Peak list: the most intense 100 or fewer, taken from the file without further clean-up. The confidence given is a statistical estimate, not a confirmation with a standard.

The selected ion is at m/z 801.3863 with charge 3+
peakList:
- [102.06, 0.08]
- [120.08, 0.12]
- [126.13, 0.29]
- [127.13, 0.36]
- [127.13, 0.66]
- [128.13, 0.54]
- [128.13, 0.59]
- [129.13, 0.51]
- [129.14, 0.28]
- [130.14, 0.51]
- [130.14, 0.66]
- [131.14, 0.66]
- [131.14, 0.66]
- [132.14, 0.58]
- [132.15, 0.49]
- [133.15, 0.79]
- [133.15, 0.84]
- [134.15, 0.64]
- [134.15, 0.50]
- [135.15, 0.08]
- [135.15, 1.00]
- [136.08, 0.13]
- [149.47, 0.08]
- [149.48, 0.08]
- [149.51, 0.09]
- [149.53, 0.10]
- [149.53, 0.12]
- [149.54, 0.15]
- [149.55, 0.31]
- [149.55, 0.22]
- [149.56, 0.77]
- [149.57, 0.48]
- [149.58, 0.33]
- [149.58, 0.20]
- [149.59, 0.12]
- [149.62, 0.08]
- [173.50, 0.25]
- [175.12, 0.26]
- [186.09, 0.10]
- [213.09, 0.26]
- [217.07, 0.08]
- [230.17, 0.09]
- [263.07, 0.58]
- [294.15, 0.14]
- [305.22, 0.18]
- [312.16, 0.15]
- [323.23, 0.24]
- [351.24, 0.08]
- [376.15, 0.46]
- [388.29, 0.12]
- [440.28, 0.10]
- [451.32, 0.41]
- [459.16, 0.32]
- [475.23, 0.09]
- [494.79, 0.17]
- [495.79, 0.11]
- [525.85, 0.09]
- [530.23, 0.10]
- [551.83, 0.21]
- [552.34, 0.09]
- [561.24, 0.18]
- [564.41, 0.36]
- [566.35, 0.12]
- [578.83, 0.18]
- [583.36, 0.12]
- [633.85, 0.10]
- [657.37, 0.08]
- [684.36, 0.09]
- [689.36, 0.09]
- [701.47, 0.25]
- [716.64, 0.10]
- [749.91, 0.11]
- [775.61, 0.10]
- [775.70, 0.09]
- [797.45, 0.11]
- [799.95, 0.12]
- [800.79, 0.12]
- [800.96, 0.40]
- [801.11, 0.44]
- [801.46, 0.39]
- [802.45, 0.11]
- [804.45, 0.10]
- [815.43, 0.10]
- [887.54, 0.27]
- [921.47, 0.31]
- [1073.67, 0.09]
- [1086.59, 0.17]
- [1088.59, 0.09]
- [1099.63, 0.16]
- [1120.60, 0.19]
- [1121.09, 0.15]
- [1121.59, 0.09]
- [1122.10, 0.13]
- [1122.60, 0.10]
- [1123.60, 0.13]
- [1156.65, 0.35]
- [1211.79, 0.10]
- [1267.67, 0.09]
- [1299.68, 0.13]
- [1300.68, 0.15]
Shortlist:
1) M[Oxidation]DINAPDMDVQGPDWHLK[TMTpro]	0.99
Calculated mass: 2401.1367 Da | Mass error: +0.2 ppm | Share of listed intensity explained: 60% | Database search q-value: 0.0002 | Taxon: Mus musculus | Precursor neutral mass: 2401.137 Da
Peak annotations:
  135.15 reporter ion
  133.15 reporter ion
  133.15 reporter ion
  131.14 reporter ion
  130.14 reporter ion
  131.14 reporter ion
  127.13 reporter ion
  134.15 reporter ion
  128.13 reporter ion
  132.14 reporter ion
  263.07 b2
  128.13 reporter ion
  130.14 reporter ion
  129.13 reporter ion
  134.15 reporter ion
  132.15 reporter ion
  376.15 b3
  451.32 y1
  127.13 reporter ion
  564.41 y2
  1156.65 y7
  459.16 PDMD internal
  921.47 y13^2+
  126.13 reporter ion
  129.14 reporter ion
  887.54 y4
  701.47 y3
  305.22 cleaved tag
  561.24 b5
  578.83 y7^2+
  1099.63 y6
  312.16 b3-CH4SO
  749.91 y10^2+
  815.43 y11^2+
  633.85 y8-H2O^2+
  1267.67 y8-NH3
  135.15 reporter ion
  351.24 y3^2+

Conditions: Sample origin: Mus musculus. Proteolysis was carried out with trypsin. How were the spectra acquired? On Orbitrap Fusion, using HCD.